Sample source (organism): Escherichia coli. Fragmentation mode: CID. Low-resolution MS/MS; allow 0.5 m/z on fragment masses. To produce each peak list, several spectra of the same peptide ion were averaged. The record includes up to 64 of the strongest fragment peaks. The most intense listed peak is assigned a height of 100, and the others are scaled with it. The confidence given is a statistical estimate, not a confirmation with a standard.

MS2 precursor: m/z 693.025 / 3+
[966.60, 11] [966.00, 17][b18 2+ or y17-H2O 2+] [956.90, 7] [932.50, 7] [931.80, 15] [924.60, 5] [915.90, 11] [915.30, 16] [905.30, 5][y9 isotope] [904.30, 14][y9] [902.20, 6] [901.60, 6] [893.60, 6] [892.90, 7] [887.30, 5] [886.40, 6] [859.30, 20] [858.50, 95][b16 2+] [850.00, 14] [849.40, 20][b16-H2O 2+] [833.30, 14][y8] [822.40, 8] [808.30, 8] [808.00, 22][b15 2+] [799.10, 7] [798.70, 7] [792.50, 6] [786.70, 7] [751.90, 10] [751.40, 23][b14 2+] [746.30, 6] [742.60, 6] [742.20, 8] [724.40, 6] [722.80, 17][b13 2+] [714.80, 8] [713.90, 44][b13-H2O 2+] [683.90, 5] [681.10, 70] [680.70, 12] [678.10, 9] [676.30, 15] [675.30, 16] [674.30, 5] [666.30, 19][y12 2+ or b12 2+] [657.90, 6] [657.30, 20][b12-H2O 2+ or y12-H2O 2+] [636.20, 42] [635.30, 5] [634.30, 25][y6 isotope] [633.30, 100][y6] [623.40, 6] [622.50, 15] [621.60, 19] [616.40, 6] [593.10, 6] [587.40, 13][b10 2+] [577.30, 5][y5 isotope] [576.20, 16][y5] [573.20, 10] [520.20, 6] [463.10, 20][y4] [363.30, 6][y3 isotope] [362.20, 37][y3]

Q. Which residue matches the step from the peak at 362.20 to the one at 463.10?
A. The residue matching the gap of 100.90 is threonine (T), residue mass 101.05.

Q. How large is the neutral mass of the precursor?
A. 2076.053 Da [(m/z − 1.00728) × 3].

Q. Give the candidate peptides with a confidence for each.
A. AGEFDPEKWIASLGITSQK, 99%

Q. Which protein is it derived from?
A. GTP pyrophosphokinase (relA, P0AG20), residues 12 to 30.

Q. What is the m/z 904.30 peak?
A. The peak at m/z 904.30 belongs to y9, i.e. the last 9 residues (ASLGITSQK), charge 1+.